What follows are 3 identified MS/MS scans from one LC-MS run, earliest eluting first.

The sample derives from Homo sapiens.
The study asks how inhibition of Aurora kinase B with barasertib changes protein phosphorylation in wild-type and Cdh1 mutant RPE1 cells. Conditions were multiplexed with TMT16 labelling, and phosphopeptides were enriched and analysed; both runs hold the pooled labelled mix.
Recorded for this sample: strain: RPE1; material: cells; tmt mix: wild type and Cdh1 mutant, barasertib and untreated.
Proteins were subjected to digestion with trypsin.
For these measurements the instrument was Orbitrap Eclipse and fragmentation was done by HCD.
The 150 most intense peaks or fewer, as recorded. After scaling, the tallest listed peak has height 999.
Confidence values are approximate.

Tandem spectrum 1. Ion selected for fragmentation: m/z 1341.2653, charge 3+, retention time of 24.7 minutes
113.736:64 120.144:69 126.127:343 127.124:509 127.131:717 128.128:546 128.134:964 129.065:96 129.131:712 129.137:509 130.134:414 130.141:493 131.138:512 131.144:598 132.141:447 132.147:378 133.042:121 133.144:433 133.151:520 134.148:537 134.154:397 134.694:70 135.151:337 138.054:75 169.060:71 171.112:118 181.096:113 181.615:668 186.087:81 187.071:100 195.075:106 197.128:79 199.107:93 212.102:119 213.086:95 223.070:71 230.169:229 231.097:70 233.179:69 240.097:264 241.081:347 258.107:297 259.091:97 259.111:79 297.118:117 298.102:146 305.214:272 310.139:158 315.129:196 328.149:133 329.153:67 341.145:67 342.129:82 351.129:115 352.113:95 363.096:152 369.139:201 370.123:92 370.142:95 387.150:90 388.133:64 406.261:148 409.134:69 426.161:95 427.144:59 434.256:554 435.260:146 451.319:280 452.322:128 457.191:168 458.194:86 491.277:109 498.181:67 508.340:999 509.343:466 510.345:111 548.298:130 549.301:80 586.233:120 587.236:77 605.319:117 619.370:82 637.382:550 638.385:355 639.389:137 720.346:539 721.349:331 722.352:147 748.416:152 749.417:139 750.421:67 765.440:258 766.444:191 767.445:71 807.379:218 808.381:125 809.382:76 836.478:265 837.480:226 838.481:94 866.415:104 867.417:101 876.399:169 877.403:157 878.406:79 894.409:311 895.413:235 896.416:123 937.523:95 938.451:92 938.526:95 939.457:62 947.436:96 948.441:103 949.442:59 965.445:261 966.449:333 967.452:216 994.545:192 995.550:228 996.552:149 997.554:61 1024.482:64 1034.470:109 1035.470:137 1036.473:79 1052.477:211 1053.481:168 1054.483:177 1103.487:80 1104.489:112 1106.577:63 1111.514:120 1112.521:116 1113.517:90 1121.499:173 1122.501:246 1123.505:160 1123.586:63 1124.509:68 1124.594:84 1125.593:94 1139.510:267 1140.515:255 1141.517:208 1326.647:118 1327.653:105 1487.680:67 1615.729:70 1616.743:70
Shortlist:
#1 [TMTpro]-EGGGDSSASSPTEEEQEQGEIGAC[Carbamidomethyl]SDEGTAQEGK[TMTpro] (99%)
Bonds covered: 18 of 33
Neutral mass: 4020.774 Da
Marked peaks:
reporter	126.127
reporter	127.124
reporter	127.131
reporter	128.128
reporter	128.134
int. GA	129.065
reporter	129.131
reporter	129.137
reporter	130.134
reporter	130.141
reporter	131.138
reporter	131.144
reporter	132.141
reporter	132.147
immonium C(cam)	133.042
reporter	133.144
reporter	133.151
reporter	134.148
reporter	134.154
reporter	135.151
int. GE-H2O	169.060
int. IG	171.112
int. PT-H2O	181.096
int. QG	186.087
int. GE	187.071
int. PT	199.107
int. TE-H2O	213.086
int. TE	231.097
int. EQ-H2O	240.097
int. EE-H2O	241.081
int. EQ	258.107
int. EE	259.091
int. EQ 13C	259.111
int. EQG-H2O	297.118
tag ion	305.214
int. PTE-H2O	310.139
int. EQG	315.129
int. PTE	328.149
int. PTE 13C	329.153
int. C[Carbamidomethyl]SD	363.096
int. EEQ-H2O	369.139
int. EEE-H2O	370.123
int. EEQ-H2O 13C	370.142
int. EEQ	387.150
int. EEE	388.133
a1	406.261
b1	434.256
b1 13C	435.260
y1	451.319
y1 13C	452.322
int. PTEE	457.191
int. PTEE 13C	458.194
b2	491.277
y2	508.340
y2 13C	509.343
y2 13C2	510.345
b3	548.298
b3 13C	549.301
int. PTEEE	586.233
int. PTEEE 13C	587.236
b4	605.319
y3-H2O	619.370
y3	637.382
y3 13C	638.385
y3 13C2	639.389
b5	720.346
b5 13C	721.349
b5 13C2	722.352
y4-NH3	748.416
y4-NH3 13C	749.417
y4-NH3 13C2	750.421
y4	765.440
y4 13C	766.444
y4 13C2	767.445
b6	807.379
b6 13C	808.381
b6 13C2	809.382
y5	836.478
y5 13C	837.480
y5 13C2	838.481
a7	866.415
a7 13C	867.417
b7-H2O	876.399
b7-H2O 13C	877.403
b7-H2O 13C2	878.406
b7	894.409
b7 13C	895.413
b7 13C2	896.416
y6	937.523
y6 13C	938.526
b8-H2O	947.436
b8-H2O 13C	948.441
b8-H2O 13C2	949.442
b8	965.445
y7	994.545
y7 13C	995.550
y7 13C2	996.552
y7 13C3	997.554
a9	1024.482
b9-H2O	1034.470
b9-H2O 13C	1035.470
b9-H2O 13C2	1036.473
b9	1052.477
b9 13C	1053.481
b9 13C2	1054.483
a10	1111.514
a10 13C	1112.521
a10 13C2	1113.517
b10-H2O	1121.499
y8	1123.586
y8 13C	1124.594
y8 13C2	1125.593
b10	1139.510
b10 13C	1140.515
b10 13C2	1141.517

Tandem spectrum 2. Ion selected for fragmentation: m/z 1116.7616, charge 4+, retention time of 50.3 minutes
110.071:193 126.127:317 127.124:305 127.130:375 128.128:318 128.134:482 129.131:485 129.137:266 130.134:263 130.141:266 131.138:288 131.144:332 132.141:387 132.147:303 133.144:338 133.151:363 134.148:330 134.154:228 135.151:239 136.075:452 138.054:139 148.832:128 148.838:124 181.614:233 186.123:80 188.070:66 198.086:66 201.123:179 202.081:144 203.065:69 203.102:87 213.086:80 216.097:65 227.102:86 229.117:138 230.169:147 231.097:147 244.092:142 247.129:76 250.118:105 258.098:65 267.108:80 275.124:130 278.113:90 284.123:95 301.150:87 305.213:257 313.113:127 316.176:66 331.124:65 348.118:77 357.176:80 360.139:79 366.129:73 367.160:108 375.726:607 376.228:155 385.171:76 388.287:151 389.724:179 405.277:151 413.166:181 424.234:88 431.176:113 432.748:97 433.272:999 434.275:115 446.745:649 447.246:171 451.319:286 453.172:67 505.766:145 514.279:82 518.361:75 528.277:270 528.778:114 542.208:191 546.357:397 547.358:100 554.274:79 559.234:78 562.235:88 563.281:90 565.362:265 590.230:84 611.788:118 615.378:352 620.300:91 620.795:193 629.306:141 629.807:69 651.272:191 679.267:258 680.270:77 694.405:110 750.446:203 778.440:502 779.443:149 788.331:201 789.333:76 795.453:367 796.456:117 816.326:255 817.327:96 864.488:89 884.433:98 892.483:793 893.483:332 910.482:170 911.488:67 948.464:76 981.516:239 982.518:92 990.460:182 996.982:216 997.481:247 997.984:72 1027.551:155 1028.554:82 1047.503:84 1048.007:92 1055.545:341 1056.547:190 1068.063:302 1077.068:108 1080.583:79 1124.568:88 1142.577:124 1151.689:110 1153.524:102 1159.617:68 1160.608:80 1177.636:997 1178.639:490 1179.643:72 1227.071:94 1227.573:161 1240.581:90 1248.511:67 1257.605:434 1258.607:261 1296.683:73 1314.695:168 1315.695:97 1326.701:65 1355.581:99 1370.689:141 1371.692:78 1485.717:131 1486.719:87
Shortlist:
#1 [TMTpro]-QIS[Phospho]YNYSDLDQSNVTEETPEGEEHHPVADTENK[TMTpro] (99%)
Bonds covered: 17 of 32
Neutral mass: 4463.017 Da
Marked peaks:
immonium H	110.071
reporter	126.127
reporter	127.124
reporter	127.130
reporter	128.128
reporter	128.134
reporter	129.131
reporter	129.137
reporter	130.134
reporter	130.141
reporter	131.138
reporter	131.144
reporter	132.141
reporter	132.147
reporter	133.144
reporter	133.151
reporter	134.148
reporter	134.154
reporter	135.151
immonium Y	136.075
int. QS-H2O	198.086
int. VT	201.123
int. SN	202.081
int. SD	203.065
int. TE-CO	203.102
int. TE-H2O	213.086
int. QS	216.097
int. PE	227.102
int. DL	229.117
int. TE	231.097
int. DQ	244.092
int. HH-CO	247.129
int. YN-CO	250.118
int. EH	267.108
int. HH	275.124
int. YN	278.113
int. PEG	284.123
int. SNV	301.150
tag ion	305.213
int. DQS-H2O	313.113
int. DQS	331.124
int. YSD-H2O	348.118
int. LDQ	357.176
int. TEE	360.139
int. YSD	366.129
int. TPEG	385.171
a1	405.277
int. PEGE	413.166
int. SDLD	431.176
b1	433.272
b1 13C	434.275
y1	451.319
int. GEEH	453.172
a2	518.361
int. PEGEE	542.208
b2	546.357
b2 13C	547.358
y2	565.362
b3-H3PO4	615.378
int. PEGEEH	679.267
int. PEGEEH 13C	680.270
y3	694.405
b4-H3PO4	778.440
b4-H3PO4 13C	779.443
y4	795.453
y4 13C	796.456
b5-H3PO4	892.483
b5-H3PO4 13C	893.483
y5	910.482
y5 13C	911.488
y6	981.516
y6 13C	982.518
b5	990.460
y15^2	996.982
y15^2 13C	997.481
y15^2 13C2	997.984
y16^2	1047.503
y16^2 13C	1048.007
b6-H3PO4	1055.545
b6-H3PO4 13C	1056.547
y7	1080.583
b7-H3PO4	1142.577
b6	1153.524
y8-H2O	1159.617
y8-NH3	1160.608
y8	1177.636
y8 13C	1178.639
y8 13C2	1179.643
y19^2	1227.071
y19^2 13C	1227.573
b8-H3PO4	1257.605
b8-H3PO4 13C	1258.607
y9-H2O	1296.683
y9	1314.695
y9 13C	1315.695
b8	1355.581
b9-H3PO4	1370.689
b9-H3PO4 13C	1371.692
b10-H3PO4	1485.717
b10-H3PO4 13C	1486.719

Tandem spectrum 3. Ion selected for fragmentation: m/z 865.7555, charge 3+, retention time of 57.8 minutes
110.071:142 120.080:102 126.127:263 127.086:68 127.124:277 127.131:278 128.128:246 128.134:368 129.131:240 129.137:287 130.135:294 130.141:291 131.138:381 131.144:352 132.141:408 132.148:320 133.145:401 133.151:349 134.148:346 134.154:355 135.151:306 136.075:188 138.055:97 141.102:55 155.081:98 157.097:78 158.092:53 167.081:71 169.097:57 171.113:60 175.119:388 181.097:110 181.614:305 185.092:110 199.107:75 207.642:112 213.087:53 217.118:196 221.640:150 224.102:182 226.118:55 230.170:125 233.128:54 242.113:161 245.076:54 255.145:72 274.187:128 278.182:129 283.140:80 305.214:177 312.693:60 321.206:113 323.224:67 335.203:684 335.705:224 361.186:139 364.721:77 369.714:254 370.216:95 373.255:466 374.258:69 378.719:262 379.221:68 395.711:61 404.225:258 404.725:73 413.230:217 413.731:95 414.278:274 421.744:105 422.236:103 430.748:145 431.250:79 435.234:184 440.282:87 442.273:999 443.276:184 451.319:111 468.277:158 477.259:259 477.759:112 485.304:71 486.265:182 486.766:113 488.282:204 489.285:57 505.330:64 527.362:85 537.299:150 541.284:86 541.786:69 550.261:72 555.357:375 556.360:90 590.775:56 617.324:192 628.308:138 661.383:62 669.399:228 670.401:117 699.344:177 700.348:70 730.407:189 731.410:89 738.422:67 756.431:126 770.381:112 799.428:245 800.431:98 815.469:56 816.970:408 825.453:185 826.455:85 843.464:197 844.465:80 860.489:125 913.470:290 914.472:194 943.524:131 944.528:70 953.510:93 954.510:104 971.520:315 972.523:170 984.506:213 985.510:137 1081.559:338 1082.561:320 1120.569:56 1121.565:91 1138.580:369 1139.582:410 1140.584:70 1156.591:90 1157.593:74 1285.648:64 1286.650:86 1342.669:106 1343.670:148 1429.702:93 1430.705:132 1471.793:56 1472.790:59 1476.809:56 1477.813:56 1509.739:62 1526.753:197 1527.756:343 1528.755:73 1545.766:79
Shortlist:
#1 [TMTpro]-HLNSSQPSGFGPANS[Phospho]LEDVVR (99%)
Bonds covered: 12 of 20
Neutral mass: 2594.245 Da
Marked peaks:
immonium H	110.071
immonium F	120.080
reporter	126.127
int. GP-CO	127.086
reporter	127.124
reporter	127.131
reporter	128.128
reporter	128.134
reporter	129.131
reporter	129.137
reporter	130.135
reporter	130.141
reporter	131.138
reporter	131.144
reporter	132.141
reporter	132.148
reporter	133.145
reporter	133.151
reporter	134.148
reporter	134.154
reporter	135.151
int. PA-CO	141.102
int. GP	155.081
int. PS-CO	157.097
y1-NH3	158.092
int. PS-H2O	167.081
int. PA	169.097
y1	175.119
int. PS	185.092
b1^2	221.640
int. PSG-H2O	224.102
int. QP	226.118
int. PSG	242.113
int. ED	245.076
y2	274.187
b2^2	278.182
int. PAN	283.140
tag ion	305.214
b3^2	335.203
b3^2 13C	335.705
b4-H2O^2	369.714
b4-H2O^2 13C	370.216
y3	373.255
y3 13C	374.258
b4^2	378.719
b4^2 13C	379.221
b5-H2O^2	413.230
b5-H2O^2 13C	413.731
a1	414.278
b5^2	422.236
b1	442.273
b1 13C	443.276
b6-H2O^2	477.259
b6-H2O^2 13C	477.759
b6^2	486.265
b6^2 13C	486.766
y4	488.282
y4 13C	489.285
a2	527.362
y10-H3PO4^2	541.284
y10-H3PO4^2 13C	541.786
b2	555.357
b2 13C	556.360
y5	617.324
b3	669.399
b3 13C	670.401
y6	730.407
y6 13C	731.410
b4-H2O	738.422
b4	756.431
y7-H3PO4	799.428
y7-H3PO4 13C	800.431
a5	815.469
b5-H2O	825.453
b5-H2O 13C	826.455
b5	843.464
b5 13C	844.465
y8-H3PO4	913.470
y8-H3PO4 13C	914.472
a6	943.524
a6 13C	944.528
b6-H2O	953.510
b6-H2O 13C	954.510
b6	971.520
b6 13C	972.523
y9-H3PO4	984.506
y9-H3PO4 13C	985.510
y10-H3PO4	1081.559
y10-H3PO4 13C	1082.561
b8-NH3	1138.580
b8-NH3 13C	1139.582
b8-NH3 13C2	1140.584
y12-H3PO4	1285.648
y12-H3PO4 13C	1286.650
b10-NH3	1342.669
b10-NH3 13C	1343.670
y14-H3PO4	1429.702
y14-H3PO4 13C	1430.705
y15-H3PO4	1526.753
y15-H3PO4 13C	1527.756
y15-H3PO4 13C2	1528.755